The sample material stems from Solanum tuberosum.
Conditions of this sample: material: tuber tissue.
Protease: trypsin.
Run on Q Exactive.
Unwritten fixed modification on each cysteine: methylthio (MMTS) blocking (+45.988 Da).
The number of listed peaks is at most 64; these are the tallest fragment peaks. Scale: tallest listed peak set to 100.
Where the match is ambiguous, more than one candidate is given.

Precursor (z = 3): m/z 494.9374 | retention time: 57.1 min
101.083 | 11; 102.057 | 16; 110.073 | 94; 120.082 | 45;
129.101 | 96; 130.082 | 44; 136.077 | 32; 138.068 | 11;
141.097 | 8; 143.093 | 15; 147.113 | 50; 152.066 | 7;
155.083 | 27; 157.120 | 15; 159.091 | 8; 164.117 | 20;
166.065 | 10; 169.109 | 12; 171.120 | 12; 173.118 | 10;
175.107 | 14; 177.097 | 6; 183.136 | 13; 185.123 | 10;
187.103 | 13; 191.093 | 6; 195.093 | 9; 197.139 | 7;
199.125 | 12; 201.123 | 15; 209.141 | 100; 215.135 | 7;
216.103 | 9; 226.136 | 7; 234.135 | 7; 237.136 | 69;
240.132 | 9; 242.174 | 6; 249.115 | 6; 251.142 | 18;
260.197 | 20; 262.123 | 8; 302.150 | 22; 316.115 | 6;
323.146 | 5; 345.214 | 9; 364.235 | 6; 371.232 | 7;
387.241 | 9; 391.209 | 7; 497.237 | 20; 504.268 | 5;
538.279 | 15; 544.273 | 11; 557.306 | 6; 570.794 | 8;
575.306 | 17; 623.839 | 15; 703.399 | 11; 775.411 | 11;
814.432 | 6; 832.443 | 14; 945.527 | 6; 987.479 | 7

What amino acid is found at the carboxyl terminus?
The residue is lysine (K).

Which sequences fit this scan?
1. HVPGFIEKADELK: 0.99

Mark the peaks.
m/z 110.073: immonium H
m/z 120.082: immonium F
m/z 129.101: y1-H2O
m/z 147.113: y1
m/z 155.083: int. PG
m/z 187.103: b4-H2O++
m/z 209.141: a2
m/z 237.136: b2
m/z 260.197: y2
m/z 302.150: int. PGF
m/z 316.115: int. ADE
m/z 371.232: y3-H2O
m/z 391.209: b4
m/z 504.268: y4
m/z 538.279: b5
m/z 575.306: y5
m/z 623.839: y11++
m/z 703.399: y6
m/z 814.432: y7-H2O
m/z 832.443: y7
m/z 945.527: y8

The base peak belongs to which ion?
The m/z 209.141 peak is a2, meaning the first 2 residues (HV), charge 1+, minus CO.

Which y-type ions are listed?
y1, y2, y4, y5, y6, y7, y8 and y11.